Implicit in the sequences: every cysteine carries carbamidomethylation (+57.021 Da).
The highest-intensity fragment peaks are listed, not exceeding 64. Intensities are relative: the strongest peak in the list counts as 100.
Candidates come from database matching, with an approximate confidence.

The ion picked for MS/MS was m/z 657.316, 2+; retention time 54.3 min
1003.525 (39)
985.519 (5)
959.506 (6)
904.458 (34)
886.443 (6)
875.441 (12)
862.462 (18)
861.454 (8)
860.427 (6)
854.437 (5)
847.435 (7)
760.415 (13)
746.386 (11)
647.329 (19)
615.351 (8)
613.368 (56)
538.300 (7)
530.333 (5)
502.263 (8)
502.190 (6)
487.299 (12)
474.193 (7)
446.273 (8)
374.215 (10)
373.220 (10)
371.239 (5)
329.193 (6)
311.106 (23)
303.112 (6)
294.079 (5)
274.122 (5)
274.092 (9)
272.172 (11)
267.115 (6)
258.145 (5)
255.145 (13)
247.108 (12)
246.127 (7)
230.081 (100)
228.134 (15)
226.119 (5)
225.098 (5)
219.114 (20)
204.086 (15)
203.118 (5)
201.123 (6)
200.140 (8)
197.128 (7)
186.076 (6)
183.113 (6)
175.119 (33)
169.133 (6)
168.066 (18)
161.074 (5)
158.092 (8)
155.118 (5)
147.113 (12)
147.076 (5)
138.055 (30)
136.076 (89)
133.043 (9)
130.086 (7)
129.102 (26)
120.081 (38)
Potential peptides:
1. YM(ox)VGTMIETPR, confident, 99%
Elemental formula: C56H92N14O18S2 | Calculated mass: 1312.6155 Da | Bond coverage: 9 of 10 | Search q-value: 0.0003 | From protein: Pyruvate, phosphate dikinase (ppdK, Q73MK7) | Position in protein: 757-767 | Residues whose order the peaks leave open: Y1-M2
Fragment ions:
175.119  y(1) +R
272.172  y(2) +P
373.220  y(3) +T
502.263  y(4) +E
615.351  y(5) +I
746.386  y(6) +M
847.435  y(7) +T
904.458  y(8) +G
1003.525  y(9) +V
311.106  b(2) +YM(ox)
158.092  y(1)-17
255.145  y(2)-17
886.443  y(8)-18
985.519  y(9)-18
247.108  b(2)-64
258.145  int. VGT
136.076  immonium Y

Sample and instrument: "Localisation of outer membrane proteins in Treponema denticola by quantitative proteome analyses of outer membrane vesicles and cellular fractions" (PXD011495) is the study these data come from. Sample from Treponema denticola ATCC 35405. Proteins were proteolysed with trypsin. Data acquired on Q Exactive.